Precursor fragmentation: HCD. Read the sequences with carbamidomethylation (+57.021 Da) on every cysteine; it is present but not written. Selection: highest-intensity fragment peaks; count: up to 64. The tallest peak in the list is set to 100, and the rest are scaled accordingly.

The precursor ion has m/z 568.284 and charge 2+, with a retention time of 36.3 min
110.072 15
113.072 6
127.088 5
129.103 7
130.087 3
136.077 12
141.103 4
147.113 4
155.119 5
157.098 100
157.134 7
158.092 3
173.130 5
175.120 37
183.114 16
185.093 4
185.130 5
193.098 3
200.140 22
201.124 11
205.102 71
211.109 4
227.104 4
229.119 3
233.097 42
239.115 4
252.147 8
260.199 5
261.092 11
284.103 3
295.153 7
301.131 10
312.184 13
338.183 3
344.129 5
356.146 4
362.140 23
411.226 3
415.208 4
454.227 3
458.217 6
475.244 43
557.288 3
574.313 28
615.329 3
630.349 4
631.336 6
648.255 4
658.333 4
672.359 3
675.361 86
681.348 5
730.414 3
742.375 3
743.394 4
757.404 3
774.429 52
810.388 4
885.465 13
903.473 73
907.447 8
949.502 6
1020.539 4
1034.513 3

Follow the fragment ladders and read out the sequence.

Precursor neutral mass is 1134.553 Da (m/z 568.284, charge state 2+).

With water plus a proton (19.018) as the starting point, the y ladder from the C-terminus reads:
y1 175.120: +156.102 = R
y3 475.244: +300.124 = possibly H + Y, or N + W (order not shown)
y4 574.313: +99.069 = V
y5 675.361: +101.048 = T
y6 774.429: +99.068 = V
y7 903.473: +129.044 = E
y8 1034.513: +131.040 = M
From the final y ion to the full peptide (MH+): 101.05 = T

Starting from a proton (1.007), the b series reads from the N-terminus:
b2 233.097: +232.090 = possibly M + T (order not shown)
b3 362.140: +129.043 = E

Partial sequence: TMEVTV<300.124>R.

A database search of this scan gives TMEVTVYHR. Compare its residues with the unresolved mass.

Gap 300.124 -> YH (300.122)
Calculated mass 1134.549 Da; observed 1134.553 Da.

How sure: 0.99
Matched peaks:
y1 175.120
y3 475.244
y4 574.313
y5 675.361
y5++ 338.183
y6 774.429
y7 903.473
y8 1034.513
b2 233.097
b3 362.140
y1-NH3 158.092
y2-NH3 295.153
y3-NH3 458.217
y4-NH3 557.288
y5-NH3 658.333
y6-NH3 757.404
y7-H2O 885.465
b3-H2O 344.129
a2 205.102
int VT-CO 173.130
int VT-H2O 183.114
int VT 201.124
int EV-H2O 211.109
int EV 229.119
int ME 261.092
int YH 301.131
Imm-H 110.072
Imm-Y 136.077